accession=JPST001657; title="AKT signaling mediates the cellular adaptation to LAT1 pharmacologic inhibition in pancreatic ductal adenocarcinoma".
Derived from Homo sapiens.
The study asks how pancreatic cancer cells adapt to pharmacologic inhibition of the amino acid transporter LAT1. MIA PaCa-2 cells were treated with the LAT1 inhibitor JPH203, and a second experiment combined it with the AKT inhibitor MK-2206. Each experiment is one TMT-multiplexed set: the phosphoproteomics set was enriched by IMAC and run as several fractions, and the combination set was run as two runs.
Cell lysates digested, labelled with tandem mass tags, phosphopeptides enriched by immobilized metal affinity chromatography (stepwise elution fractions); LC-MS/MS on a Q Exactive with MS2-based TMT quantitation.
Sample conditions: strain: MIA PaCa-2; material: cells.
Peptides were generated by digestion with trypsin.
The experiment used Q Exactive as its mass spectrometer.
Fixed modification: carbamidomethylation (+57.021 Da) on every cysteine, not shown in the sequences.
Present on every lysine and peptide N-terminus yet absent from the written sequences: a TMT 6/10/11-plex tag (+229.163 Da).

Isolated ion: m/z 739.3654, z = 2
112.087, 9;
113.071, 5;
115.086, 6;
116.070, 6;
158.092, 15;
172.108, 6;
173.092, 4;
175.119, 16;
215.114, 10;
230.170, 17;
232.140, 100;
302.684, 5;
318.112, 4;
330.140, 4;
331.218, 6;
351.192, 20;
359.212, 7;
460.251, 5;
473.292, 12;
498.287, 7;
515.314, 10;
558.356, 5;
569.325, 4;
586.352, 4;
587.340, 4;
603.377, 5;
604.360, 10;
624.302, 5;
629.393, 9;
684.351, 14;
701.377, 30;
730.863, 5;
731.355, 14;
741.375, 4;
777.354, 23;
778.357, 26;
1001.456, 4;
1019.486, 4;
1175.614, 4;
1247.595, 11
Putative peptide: ERAN(deam)GMELDGR (98%)
Mods: deamidation on N4
Explained intensity: 65%
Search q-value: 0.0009
Annotated peaks:
| m/z | ion |
|---|---|
| 112.087 | immonium R-NH3 |
| 158.092 | y1-NH3 |
| 175.119 | y1 |
| 215.114 | y2-NH3 |
| 230.170 | intact tag |
| 232.140 | y2 |
| 318.112 | int GME |
| 330.140 | y3-NH3 |
| 331.218 | a1 |
| 359.212 | b1 |
| 460.251 | y4 |
| 498.287 | b2-NH3 |
| 515.314 | b2 |
| 558.356 | a3 |
| 569.325 | b3-NH3 |
| 586.352 | b3 |
| 684.351 | b4-NH3 |
| 701.377 | b4 |
| 741.375 | b5-NH3 |
| 777.354 | y7 |
| 1001.456 | b7-NH3 |